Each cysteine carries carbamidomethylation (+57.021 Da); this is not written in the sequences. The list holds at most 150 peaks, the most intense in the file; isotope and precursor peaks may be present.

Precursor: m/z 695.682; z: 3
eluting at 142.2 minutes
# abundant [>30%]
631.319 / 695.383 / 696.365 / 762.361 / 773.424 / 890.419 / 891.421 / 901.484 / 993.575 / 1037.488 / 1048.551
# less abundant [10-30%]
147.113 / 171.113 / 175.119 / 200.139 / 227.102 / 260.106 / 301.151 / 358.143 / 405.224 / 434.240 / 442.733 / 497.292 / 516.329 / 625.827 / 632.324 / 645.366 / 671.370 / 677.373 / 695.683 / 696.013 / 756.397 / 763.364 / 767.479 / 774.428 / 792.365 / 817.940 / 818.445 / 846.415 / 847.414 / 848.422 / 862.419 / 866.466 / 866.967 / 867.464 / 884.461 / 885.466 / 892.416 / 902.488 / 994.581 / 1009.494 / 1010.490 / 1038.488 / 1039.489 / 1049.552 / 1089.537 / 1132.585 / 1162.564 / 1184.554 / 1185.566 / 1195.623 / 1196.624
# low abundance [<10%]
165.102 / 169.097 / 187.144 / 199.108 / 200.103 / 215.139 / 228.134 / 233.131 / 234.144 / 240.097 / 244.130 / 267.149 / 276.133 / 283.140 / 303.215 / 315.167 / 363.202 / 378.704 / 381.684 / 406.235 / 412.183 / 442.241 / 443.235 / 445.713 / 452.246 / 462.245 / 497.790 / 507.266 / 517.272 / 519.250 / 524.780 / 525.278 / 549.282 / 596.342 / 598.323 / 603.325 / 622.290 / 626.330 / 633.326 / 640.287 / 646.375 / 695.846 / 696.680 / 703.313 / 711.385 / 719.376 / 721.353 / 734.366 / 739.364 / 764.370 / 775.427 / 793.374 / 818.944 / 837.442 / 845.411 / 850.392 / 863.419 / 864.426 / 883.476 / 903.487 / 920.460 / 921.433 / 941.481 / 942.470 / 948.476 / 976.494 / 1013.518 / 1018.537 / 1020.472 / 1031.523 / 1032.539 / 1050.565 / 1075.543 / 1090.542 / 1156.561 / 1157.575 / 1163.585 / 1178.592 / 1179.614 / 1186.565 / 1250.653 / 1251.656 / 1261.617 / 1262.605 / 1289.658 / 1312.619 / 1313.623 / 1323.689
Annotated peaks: 631.319 b5+, 890.419 b7+, 773.424 y6+, 901.484 y7+, 1037.488 b8+, 1048.551 y8+, 762.361 b6+, 891.421 b7+ iso1, 1038.488 b8+ iso1, 902.488 y7+ iso1, 1049.552 y8+ iso1, 645.366 y5+, 1195.623 y9+, 632.324 b5+ iso1, 405.224 b3+, 696.013 precursor+++ iso1, 884.461 y7-NH3+, 1009.494 a8+, 774.428 y6+ iso1, 695.683 precursor+++, 516.329 y4+, 1196.624 y9+ iso1, 756.397 y6-NH3+, 227.102 internal PE, 763.364 b6+ iso1, 147.113 y1+, 1184.554 b9+, 1010.490 a8+ iso1, 1185.566 b9+ iso1, 885.466 y7-NH3+ iso1, 358.143 internal PEM, 862.419 a7+, 260.106 internal MQ, 892.416 b7+ iso2, 1039.489 b8+ iso2, 442.733 y7-NH3++, 1031.523 y8-NH3+, 199.108 internal PE-CO, 646.375 y5+ iso1, 276.133 internal QF, 1156.561 a9+, 1050.565 y8+ iso2, 519.250 b8++, 303.215 y2+, 863.419 a7+ iso1, 524.780 y8++, 381.684 b6++, 734.366 a6+, 903.487 y7+ iso2, 525.278 y8++ iso1, 883.476 y7-H2O+, 603.325 a5+, 633.326 b5+ iso2, 1312.619 b10+, 1178.592 y9-NH3+, 445.713 b7++, 443.235 y7-NH3++ iso1, 442.241 y7-H2O++, 1323.689 y10+, 764.370 b6+ iso2, 1186.565 b9+ iso2, 1313.623 b10+ iso1, 864.426 a7+ iso2, 378.704 y6-NH3++, 775.427 y6+ iso2
Assignment: RTFPEMQFFQQENVRK, very high
Modifications: none; Formula: C93H141N27O26S; Neutral mass: 2084.024 Da

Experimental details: Species sampled: Homo sapiens. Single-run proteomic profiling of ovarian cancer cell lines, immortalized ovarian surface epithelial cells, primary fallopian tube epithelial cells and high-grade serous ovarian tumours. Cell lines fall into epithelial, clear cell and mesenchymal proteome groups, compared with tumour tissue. Sample conditions: material: high-grade serous ovarian tumour tissue; clinical group: high-grade serous ovarian cancer. Protein cleavage by trypsin. The fragmentation method was HCD.